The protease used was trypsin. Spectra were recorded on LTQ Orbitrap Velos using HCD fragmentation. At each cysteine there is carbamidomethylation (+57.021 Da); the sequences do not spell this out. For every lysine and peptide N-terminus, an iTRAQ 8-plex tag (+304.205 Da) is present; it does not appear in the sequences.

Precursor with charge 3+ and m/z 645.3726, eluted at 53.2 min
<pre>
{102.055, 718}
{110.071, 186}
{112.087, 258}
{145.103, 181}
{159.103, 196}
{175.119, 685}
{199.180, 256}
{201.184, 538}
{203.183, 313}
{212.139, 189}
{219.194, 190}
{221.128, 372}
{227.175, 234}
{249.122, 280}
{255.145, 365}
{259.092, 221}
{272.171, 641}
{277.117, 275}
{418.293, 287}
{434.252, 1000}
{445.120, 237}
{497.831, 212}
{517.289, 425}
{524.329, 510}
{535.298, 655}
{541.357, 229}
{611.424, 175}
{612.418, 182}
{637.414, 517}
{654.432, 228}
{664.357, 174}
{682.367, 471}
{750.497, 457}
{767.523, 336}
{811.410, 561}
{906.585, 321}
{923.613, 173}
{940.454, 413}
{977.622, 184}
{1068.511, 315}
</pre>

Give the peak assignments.
175.119 (y1 +R) | 272.171 (y2 +P) | 541.357 (y4 +LR) | 654.432 (y5 +L) | 767.523 (y6 +L) | 923.613 (y8 +GV) | 497.831 (y9++ +A) | 434.252 (b1 +E) | 535.298 (b2 +T) | 682.367 (b3 +F) | 811.410 (b4 +E) | 940.454 (b5 +E) | 1068.511 (b7 +AG) | 255.145 (y2-NH3) | 524.329 (y4-NH3) | 637.414 (y5-NH3) | 750.497 (y6-NH3) | 906.585 (y8-NH3) | 977.622 (y9-NH3) | 517.289 (b2-H2O) | 664.357 (b3-H2O) | 199.180 (int(LL-CO)) | 221.128 (int(TF-CO)) | 227.175 (int(LL)) | 249.122 (int(TF)) | 259.092 (int(EE)) | 277.117 (int(FE)) | 102.055 (imm. E) | 112.087 (imm. R-NH3)

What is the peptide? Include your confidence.
ETFEEAGVLLLRPR (confidence 0.99)

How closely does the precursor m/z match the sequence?
Expected m/z 645.3719; deviation +1.0 ppm.

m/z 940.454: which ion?
m/z 940.454 is due to b5, that is, the first 5 residues (ETFEE), charge 1+.

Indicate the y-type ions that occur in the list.
y1, y2, y4, y5, y6, y8 and y9.

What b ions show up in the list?
b1, b2, b3, b4, b5 and b7.